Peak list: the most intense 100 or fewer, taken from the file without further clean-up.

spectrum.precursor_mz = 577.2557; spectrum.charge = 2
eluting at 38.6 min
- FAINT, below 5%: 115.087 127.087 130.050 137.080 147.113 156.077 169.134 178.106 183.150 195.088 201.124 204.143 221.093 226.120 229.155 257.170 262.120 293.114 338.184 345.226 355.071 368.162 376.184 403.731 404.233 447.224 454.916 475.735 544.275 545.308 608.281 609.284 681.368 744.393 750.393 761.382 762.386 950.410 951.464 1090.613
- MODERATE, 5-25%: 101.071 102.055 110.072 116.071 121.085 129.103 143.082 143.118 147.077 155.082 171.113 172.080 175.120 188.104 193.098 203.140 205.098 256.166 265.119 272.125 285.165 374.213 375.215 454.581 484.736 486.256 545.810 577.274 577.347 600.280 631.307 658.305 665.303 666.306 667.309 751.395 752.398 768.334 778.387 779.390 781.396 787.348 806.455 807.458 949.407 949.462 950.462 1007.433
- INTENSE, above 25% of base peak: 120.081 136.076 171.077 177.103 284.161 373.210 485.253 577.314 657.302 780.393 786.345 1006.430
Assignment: FGYEGDFYR - 0.99
Precursor error: +8.0 ppm | Bonds covered: 8 of 8 | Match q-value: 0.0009 | Precursor neutral mass: 1152.497 Da | Residues the ladder does not order: none
Peak annotations:
- 102.06: immonium E
- 120.08: immonium F
- 121.09: immonium F 13C
- 136.08: immonium Y
- 137.08: immonium Y 13C
- 175.12: y1
- 177.10: a2
- 178.11: a2 13C
- 193.10: internal GY-CO
- 205.10: b2
- 221.09: internal GY
- 265.12: internal YE-CO
- 293.11: internal YE
- 338.18: y2
- 368.16: b3
- 485.25: y3
- 486.26: y3 13C
- 600.28: y4
- 657.30: y5
- 658.31: y5 13C
- 768.33: y6-H2O
- 786.35: y6
- 787.35: y6 13C
- 949.41: y7
- 950.41: y7 13C
- 1006.43: y8
- 1007.43: y8 13C

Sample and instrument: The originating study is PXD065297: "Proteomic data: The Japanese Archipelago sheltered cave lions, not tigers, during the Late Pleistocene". Recorded for this sample: organism: Panthera tigris; material: bone; setting: modern museum specimen; extract: ammonium bicarbonate extraction, trypsin digestion. Enzymatic digestion was performed using trypsin. Spectra were recorded on Orbitrap Exploris 480 using HCD fragmentation.